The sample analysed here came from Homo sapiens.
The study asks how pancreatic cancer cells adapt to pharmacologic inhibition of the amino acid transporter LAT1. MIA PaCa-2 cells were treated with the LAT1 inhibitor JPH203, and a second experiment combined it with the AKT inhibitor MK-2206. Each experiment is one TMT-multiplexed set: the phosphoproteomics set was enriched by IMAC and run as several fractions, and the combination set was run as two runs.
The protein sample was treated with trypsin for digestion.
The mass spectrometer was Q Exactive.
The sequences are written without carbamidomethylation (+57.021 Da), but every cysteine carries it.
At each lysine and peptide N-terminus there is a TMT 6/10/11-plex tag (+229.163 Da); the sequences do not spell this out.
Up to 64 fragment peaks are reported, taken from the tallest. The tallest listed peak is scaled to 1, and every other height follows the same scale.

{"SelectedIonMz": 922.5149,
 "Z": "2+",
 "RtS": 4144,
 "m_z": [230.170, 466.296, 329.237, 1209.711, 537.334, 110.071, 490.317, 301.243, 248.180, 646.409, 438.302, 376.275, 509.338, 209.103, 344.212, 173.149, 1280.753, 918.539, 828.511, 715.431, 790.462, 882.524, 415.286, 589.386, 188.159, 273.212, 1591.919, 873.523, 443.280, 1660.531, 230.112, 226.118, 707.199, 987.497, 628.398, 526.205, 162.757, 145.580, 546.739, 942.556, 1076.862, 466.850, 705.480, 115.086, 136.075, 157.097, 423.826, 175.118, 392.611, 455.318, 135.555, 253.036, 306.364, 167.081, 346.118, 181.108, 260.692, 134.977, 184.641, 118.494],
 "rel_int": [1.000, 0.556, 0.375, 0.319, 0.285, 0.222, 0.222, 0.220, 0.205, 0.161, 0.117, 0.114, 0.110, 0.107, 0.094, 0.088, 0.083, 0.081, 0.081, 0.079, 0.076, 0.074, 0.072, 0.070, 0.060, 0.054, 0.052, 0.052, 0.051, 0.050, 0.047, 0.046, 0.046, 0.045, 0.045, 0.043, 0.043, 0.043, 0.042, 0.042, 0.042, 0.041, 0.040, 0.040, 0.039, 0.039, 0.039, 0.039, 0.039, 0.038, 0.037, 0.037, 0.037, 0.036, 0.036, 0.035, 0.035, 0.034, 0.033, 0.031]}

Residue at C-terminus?
K, that is, lysine.

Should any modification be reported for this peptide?
Yes, as follows: phosphorylation on S9.

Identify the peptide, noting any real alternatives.
VHAPGLNLS(+79.97)GVGGK [99%]

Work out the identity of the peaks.
230.170 tag ion | 466.296 b2 | 329.237 b1 | 1209.711 y11-H3PO4 | 537.334 b3 | 110.071 imm H | 490.317 y3 | 301.243 a1 | 646.409 y5 | 438.302 a2 | 376.275 y1 | 509.338 a3 | 209.103 int HA | 1280.753 y12-H3PO4 | 918.539 b7 | 828.511 y7-H3PO4 | 715.431 y6-H3PO4 | 415.286 y2-H2O | 589.386 y4 | 873.523 parent-H3PO4++ | 226.118 int APG | 942.556 y8-H3PO4 | 157.097 int GV | 181.108 int HA-CO

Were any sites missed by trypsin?
Zero missed sites.

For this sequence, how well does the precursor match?
That is an error of +1.6 ppm, since the calculated m/z is 922.5134.

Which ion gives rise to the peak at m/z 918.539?
The ion at m/z 918.539 is b7, corresponding to the first 7 residues (VHAPGLN), charge 1+.

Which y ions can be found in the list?
y1, y3, y4 and y5.